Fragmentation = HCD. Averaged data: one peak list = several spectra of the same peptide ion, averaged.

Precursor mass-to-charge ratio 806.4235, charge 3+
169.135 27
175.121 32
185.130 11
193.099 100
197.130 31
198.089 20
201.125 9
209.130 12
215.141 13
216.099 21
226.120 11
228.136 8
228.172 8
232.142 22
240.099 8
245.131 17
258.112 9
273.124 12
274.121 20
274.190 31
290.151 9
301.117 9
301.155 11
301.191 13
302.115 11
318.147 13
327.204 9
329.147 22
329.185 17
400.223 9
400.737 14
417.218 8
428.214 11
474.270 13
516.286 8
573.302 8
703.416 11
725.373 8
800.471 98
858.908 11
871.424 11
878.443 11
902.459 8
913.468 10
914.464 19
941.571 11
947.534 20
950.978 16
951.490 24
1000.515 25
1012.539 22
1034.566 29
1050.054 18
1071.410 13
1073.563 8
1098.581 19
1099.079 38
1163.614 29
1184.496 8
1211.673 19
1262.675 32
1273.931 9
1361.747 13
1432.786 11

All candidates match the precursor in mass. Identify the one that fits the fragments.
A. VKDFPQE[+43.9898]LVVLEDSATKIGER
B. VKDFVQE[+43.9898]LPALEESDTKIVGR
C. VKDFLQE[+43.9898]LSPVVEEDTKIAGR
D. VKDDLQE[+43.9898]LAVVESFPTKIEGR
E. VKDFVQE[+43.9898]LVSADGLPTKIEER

It is D, VKDDLQE[+43.9898]LAVVESFPTKIEGR. In terms of matched b and y ions, the counts are 4 for A, 3 for B, 3 for C, 13 for D and 2 for E.

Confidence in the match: 0.99
Interpreted peaks:
ion	m/z
y_1	175.121
b_2	228.172
y_2	232.142
PTK internal	327.204
y_7^2+	400.737
y_4	474.270
y_10-H2O^2+	573.302
y_6	703.416
y_7	800.471
y_8	947.534
y_9	1034.566
y_10	1163.614
y_11	1262.675
y_12	1361.747
y_13	1432.786